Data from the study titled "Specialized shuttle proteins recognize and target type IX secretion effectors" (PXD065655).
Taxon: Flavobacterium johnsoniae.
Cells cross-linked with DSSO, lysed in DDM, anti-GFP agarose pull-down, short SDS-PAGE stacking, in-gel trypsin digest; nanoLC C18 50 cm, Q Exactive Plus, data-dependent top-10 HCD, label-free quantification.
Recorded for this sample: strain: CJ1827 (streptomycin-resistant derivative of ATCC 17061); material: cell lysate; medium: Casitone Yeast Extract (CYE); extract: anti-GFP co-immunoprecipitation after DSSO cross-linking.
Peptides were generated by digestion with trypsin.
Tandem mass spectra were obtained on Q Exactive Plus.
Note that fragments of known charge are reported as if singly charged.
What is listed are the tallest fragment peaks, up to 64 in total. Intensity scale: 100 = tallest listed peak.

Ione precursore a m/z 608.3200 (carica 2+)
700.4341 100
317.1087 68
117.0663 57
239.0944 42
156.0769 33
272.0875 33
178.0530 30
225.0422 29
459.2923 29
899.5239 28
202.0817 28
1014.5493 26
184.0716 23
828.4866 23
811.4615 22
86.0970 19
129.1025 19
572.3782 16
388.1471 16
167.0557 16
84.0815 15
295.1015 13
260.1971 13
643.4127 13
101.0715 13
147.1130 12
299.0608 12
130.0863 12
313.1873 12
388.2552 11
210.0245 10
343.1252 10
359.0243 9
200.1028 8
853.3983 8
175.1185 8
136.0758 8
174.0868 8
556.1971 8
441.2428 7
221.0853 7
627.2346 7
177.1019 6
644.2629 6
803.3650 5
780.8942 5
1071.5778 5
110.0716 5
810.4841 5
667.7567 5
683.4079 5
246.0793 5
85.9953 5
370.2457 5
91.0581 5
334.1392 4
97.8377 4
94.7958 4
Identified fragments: 147.1130 (y1); 260.1971 (y2); 388.2552 (y3); 459.2923 (y4); 572.3782 (y5); 643.4127 (y6); 700.4341 (y7); 828.4866 (y8); 899.5239 (y9); 1014.5493 (y10); 1071.5778 (y11); 202.0817 (b2); 317.1087 (b3); 388.1471 (b4); 644.2629 (b7); 129.1025 (y1-H2O); 130.0863 (y1-NH3); 370.2457 (y3-H2O); 683.4079 (y7-NH3); 811.4615 (y8-NH3); 184.0716 (b2-H2O); 556.1971 (b6-NH3); 627.2346 (b7-NH3); 117.0663 (a1); 174.0868 (a2); 200.1028 (int. AQ); 313.1873 (int. LAQ); 84.0815 (imm. K-NH3); 86.0970 (imm. L/I); 101.0715 (imm. Q)
First choice: [Carbamidomethyl]-SGDAQGALAQLK
Est. probability: 90%
Alternative assignments: none in contention
Formula: C50H86N16O19 | Calculated mass: 1214.6255 Da | Explained intensity: 65% | Bond coverage: 11 of 11 | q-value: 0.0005 | Taxon: Flavobacterium johnsoniae | Residues the ladder does not order: none